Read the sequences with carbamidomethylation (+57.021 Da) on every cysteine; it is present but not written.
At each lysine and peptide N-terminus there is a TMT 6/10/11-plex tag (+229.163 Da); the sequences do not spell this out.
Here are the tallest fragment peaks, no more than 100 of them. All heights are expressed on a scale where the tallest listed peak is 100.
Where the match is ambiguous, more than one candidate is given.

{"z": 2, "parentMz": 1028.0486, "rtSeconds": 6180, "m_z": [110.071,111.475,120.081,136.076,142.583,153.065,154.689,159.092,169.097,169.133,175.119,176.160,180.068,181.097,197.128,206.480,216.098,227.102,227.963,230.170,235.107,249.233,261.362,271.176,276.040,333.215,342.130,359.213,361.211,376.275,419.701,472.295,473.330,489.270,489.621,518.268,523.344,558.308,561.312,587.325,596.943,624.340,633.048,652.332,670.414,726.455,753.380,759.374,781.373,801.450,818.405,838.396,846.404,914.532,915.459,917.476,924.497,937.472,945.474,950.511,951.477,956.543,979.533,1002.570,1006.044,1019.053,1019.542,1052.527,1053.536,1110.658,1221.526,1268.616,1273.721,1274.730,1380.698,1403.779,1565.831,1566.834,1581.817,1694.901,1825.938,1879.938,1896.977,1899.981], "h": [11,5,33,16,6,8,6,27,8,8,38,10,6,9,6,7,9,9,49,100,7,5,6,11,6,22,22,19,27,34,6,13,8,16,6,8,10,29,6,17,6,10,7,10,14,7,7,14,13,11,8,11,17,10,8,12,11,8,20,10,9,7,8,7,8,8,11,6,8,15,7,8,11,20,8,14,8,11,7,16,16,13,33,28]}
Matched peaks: y1 = 175.119, y4 = 561.312, y8 = 1002.570, y11 = 1273.721, y13 = 1565.831, b1 = 361.211, b2 = 489.270, b3 = 652.332, b4 = 781.373, b5 = 838.396, b6 = 951.477, b7 = 1052.527, b10 = 1380.698, y2-NH3 = 271.176, a1 = 333.215, a3 = 624.340, a4 = 753.380, imm Y = 136.076, imm W = 159.092, tag ion = 230.170, b7 iso1 = 1053.536, y11 iso1 = 1274.730, y13 iso1 = 1566.834
Likeliest peptide: MQYEGLTTNLLSWIR picked at isotope +1
How sure: 90%
Formula: C90[13C]4H149N22[15N]O26S | Intensity explained: 35% | Backbone bonds with an ion: 10 of 14 | Species: Drosophila melanogaster | Neutral mass: 2054.083 Da (M+1 peak) | Order taken from the database: T8-L10, S12-I14

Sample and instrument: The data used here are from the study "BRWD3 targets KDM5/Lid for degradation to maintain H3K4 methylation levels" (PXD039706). The material is from Drosophila melanogaster. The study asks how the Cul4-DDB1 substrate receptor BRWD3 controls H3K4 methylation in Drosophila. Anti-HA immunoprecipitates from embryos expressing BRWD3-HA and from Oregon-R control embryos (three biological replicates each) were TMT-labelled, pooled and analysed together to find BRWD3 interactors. Sample conditions: material: embryos; time: 18-24 h after egg laying; extract: anti-HA immunoprecipitation; mixed conditions: BRWD3-HA IP and Oregon-R control IP, 3 replicates each. Digestion was done with trypsin. Mass spectrometer Orbitrap Fusion, fragmentation HCD.